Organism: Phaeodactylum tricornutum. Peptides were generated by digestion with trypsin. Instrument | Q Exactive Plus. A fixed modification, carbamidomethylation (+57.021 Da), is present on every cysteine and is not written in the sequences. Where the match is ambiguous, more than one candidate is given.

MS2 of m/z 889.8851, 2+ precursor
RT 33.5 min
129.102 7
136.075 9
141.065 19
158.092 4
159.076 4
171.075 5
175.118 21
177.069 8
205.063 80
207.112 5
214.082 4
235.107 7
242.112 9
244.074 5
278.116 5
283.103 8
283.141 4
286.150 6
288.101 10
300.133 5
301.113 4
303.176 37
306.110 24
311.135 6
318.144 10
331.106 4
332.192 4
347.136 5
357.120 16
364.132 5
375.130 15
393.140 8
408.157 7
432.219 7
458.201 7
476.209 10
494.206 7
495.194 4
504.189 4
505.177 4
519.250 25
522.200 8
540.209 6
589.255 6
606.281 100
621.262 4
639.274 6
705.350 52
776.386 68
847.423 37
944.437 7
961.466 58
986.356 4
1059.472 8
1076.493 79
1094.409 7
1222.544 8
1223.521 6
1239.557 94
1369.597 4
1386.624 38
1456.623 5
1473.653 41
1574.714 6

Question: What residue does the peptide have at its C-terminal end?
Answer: The residue is arginine (R).

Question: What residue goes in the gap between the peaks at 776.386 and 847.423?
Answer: The spacing of 71.037 matches alanine (A), whose residue mass is 71.037.

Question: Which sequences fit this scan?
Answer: M(ox)GTSFYDNAAVSSEQR (0.99)

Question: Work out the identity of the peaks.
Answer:
m/z 175.118: y1
m/z 303.176: y2
m/z 432.219: y3
m/z 519.250: y4
m/z 606.281: y5
m/z 705.350: y6
m/z 776.386: y7
m/z 847.423: y8
m/z 961.466: y9
m/z 1076.493: y10
m/z 1239.557: y11
m/z 1386.624: y12
m/z 1473.653: y13
m/z 1574.714: y14
m/z 205.063: b2
m/z 306.110: b3
m/z 393.140: b4
m/z 540.209: b5
m/z 158.092: y1-17
m/z 286.150: y2-17
m/z 589.255: y5-17
m/z 944.437: y9-17
m/z 1059.472: y10-17
m/z 1369.597: y12-17
m/z 1456.623: y13-17
m/z 141.065: b2-64
m/z 242.112: b3-64
m/z 288.101: b3-18
m/z 375.130: b4-18
m/z 476.209: b5-64
m/z 522.200: b5-18
m/z 639.274: b6-64
m/z 986.356: b9-17
m/z 177.069: a2
m/z 278.116: a3
m/z 159.076: int. GT
m/z 207.112: int. SF-28
m/z 235.107: int. SF
m/z 283.141: int. FY-28
m/z 301.113: int. DNA
m/z 311.135: int. FY
m/z 136.075: immonium Y

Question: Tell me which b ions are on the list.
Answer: b2, b3, b4 and b5.

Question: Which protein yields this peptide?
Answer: Uncharacterized protein (PHATRDRAFT_46336, B7G0V7), residues 190 to 205.